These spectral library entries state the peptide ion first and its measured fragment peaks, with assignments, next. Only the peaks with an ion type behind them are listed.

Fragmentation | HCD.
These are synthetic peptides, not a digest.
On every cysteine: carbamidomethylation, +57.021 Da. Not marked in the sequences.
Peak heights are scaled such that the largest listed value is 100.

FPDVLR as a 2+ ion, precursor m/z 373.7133
120.08 45 imm F
175.12 12 y1
217.13 33 a2
245.13 14 b2
288.20 4 y2
300.18 100 y5^2
387.27 11 y3
502.30 31 y4
599.35 36 y5
Probability: 0.98